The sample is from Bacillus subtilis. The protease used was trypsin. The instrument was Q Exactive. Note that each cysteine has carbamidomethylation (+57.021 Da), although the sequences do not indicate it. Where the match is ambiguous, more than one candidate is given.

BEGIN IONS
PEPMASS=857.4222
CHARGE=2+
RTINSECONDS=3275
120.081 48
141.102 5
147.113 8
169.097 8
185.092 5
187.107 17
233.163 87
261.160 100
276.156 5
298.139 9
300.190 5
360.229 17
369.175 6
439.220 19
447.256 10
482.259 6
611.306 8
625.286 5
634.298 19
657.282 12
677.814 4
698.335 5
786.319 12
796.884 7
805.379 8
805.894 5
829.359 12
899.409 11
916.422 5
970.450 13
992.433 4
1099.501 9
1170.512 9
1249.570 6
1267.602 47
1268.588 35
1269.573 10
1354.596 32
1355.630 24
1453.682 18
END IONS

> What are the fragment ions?
y1 147.113
y2 276.156
y3 439.220
y4 657.282
y5 786.319
y6 899.409
y7 970.450
y8 1099.501
y9 1170.512
y10 1267.602
y10²⁺ 634.298
y11 1354.596
y11²⁺ 677.814
y12 1453.682
b2 261.160
b3 360.229
b4 447.256
y10-H2O 1249.570
y10-H2O²⁺ 625.286
a2 233.163
int. PA-CO 141.102
int. PA 169.097
int. SP 185.092
int. VS 187.107
int. PAE 298.139
int. LVS 300.190
int. PAEA 369.175
int. PAEAL 482.259
int. PAEALE 611.306
imm F 120.081

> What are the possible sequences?
FLVSPAEALEW[+31.9898]YEK
Confidence: 90%

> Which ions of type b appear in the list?
b2, b3 and b4.